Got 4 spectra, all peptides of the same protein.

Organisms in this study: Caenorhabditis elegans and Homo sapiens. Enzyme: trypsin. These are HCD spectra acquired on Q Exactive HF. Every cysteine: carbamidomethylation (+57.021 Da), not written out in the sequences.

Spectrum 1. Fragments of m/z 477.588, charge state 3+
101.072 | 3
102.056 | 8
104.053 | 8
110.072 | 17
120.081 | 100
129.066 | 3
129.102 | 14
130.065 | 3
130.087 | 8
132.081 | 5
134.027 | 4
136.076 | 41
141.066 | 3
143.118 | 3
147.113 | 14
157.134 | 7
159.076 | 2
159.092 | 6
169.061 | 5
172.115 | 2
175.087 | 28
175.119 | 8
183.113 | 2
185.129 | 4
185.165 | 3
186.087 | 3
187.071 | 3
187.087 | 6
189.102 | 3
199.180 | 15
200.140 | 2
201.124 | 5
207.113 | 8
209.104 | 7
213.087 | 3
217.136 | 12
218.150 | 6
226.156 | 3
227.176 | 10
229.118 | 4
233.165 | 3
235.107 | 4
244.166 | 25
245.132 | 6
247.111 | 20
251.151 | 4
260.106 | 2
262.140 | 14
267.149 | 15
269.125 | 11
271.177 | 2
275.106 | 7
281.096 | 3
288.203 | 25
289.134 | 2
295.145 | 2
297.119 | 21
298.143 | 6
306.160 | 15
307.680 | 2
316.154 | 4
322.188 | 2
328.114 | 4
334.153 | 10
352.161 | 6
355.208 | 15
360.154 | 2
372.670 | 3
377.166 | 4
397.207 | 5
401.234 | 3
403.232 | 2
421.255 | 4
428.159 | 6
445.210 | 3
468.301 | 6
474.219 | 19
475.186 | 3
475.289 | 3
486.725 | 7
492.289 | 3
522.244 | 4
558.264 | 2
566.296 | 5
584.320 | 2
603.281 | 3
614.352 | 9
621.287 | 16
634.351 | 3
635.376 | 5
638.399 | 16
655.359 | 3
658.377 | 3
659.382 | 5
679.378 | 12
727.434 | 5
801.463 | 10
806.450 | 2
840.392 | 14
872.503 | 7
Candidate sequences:
#1 EGGAMLAYGLIHAK	99%
Matched peaks:
102.056 a1
104.053 imm. M
110.072 imm. H
129.102 y1-H2O
130.087 y1-NH3
136.076 imm. Y
147.113 y1
159.076 a2
169.061 b2-H2O
186.087 int. GGA
187.071 b2
200.140 y2-H2O
201.124 y2-NH3
218.150 y2
260.106 int. GAM
297.119 b4-H2O
322.188 int. IHA
355.208 y3
401.234 y7^2
421.255 int. GLIH
428.159 b5-H2O
638.399 y6
801.463 y7
872.503 y8

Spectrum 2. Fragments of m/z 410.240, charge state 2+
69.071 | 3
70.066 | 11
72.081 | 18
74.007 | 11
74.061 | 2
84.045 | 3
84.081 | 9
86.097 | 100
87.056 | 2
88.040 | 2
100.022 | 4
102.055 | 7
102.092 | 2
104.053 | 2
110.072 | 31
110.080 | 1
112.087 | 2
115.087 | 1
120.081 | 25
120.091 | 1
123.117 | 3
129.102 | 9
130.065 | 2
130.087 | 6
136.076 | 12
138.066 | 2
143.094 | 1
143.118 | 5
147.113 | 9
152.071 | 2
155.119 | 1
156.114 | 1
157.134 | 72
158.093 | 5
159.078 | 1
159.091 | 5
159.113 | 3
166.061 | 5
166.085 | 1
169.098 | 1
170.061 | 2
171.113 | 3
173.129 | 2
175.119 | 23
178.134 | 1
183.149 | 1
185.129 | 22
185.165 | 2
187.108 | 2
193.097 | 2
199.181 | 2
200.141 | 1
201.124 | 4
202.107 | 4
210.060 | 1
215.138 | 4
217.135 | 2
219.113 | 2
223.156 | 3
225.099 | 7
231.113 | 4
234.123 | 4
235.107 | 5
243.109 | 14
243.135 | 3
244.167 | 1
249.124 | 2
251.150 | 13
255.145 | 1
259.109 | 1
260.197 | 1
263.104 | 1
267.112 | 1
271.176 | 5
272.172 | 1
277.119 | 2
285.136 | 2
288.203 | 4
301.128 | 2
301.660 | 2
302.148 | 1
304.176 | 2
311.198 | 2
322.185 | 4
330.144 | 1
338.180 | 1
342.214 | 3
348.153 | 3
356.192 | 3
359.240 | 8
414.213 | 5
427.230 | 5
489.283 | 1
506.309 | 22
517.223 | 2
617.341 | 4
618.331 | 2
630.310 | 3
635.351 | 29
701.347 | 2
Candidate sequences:
#1 ALEFALR	99%
Matched peaks:
84.045 imm. E-H2O
86.097 imm. L/I
102.055 imm. E
112.087 imm. R-NH3
120.081 imm. F
157.134 a2
158.093 y1-NH3
175.119 y1
185.129 b2
215.138 int. LE-CO
219.113 int. FA
243.135 int. LE
249.124 int. EF-CO
259.109 int. EF-H2O
271.176 y2-NH3
277.119 int. EF
288.203 y2
330.144 int. EFA-H2O
342.214 y3-NH3
348.153 int. EFA
359.240 y3
489.283 y4-NH3
506.309 y4
617.341 y5-H2O
635.351 y5

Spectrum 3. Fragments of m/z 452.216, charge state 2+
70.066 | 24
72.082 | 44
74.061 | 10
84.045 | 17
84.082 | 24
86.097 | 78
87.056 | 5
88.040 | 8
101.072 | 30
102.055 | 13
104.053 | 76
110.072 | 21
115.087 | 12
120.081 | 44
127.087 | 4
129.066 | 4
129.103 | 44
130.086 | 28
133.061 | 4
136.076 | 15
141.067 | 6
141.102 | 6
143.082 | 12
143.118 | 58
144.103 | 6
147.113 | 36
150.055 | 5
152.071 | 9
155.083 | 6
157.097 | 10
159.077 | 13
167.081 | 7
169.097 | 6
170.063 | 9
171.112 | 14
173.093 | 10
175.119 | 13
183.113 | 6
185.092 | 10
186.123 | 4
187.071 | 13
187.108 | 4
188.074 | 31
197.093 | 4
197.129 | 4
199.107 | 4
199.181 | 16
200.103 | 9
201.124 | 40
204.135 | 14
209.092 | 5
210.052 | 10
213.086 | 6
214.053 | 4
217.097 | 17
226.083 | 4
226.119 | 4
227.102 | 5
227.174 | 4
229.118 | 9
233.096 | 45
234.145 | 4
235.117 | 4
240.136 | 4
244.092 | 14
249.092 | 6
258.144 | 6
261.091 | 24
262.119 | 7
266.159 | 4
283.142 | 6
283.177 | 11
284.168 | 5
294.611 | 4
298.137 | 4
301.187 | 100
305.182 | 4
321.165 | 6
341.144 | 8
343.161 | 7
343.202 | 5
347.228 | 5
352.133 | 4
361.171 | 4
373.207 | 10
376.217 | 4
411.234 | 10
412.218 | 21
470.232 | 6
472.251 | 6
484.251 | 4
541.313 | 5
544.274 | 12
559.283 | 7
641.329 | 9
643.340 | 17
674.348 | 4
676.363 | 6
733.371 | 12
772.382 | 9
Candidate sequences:
#1 MEVDQPGK	99%
Matched peaks:
70.066 imm. P
72.082 imm. V
84.045 imm. E-H2O
84.082 imm. K-NH3
88.040 imm. D
101.072 imm. Q
102.055 imm. E
104.053 imm. M
129.103 y1-H2O
130.086 y1-NH3
147.113 y1
186.123 y2-H2O
187.108 y2-NH3
204.135 y2
233.096 a2
261.091 b2
283.142 int. QPG
283.177 y3-H2O
301.187 y3
341.144 int. DQP
343.161 int. VDQ
411.234 y4-H2O
412.218 y4-NH3
544.274 y5
643.340 y6
772.382 y7

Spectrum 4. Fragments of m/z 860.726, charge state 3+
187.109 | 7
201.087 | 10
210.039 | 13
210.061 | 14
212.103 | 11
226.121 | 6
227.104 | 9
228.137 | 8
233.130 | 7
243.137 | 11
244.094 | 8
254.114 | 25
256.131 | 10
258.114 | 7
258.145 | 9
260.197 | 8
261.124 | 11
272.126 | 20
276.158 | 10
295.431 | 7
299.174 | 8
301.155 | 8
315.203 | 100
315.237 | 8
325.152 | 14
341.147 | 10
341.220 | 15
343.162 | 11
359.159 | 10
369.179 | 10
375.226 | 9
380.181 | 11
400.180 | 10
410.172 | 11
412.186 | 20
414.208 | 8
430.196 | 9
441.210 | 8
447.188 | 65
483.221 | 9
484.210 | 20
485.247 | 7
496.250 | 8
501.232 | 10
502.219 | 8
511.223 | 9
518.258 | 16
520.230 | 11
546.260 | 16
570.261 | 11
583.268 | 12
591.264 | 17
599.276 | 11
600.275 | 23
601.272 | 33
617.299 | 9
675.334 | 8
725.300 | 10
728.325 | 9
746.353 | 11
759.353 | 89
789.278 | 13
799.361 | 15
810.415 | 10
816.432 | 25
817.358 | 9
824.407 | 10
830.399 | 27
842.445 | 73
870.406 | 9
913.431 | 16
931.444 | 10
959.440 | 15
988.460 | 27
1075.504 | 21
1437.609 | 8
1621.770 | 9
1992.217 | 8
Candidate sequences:
#1 EAAASASSAAAAPSSSSTSGTAPAAEDEK	99%
Matched peaks:
201.087 b2
254.114 b3-H2O
256.131 int. APS
258.145 y2-H2O
272.126 b3
276.158 y2
325.152 b4-H2O
343.162 b4
359.159 int. PSSS
369.179 int. PAAE
380.181 y7^2
412.186 b5-H2O
430.196 b5
483.221 b6-H2O
501.232 b6
502.219 y4-H2O
520.230 y4
570.261 b7-H2O
591.264 y5
728.325 b9-H2O
759.353 y7
799.361 b10-H2O
817.358 b10
830.399 y8
870.406 b11-H2O
913.431 y9-H2O
931.444 y9
959.440 b12
988.460 y10
1075.504 y11
1437.609 y15

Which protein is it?
26S proteasome non-ATPase regulatory subunit 1 (rpn-2, Q18115, Caenorhabditis elegans).

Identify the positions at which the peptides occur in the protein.
ALEFALR (94-100), EGGAMLAYGLIHAK (416-429), EAAASASSAAAAPSSSSTSGTAPAAEDEK (833-861), MEVDQPGK (862-869).

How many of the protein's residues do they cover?
6% (58 of 965 residues).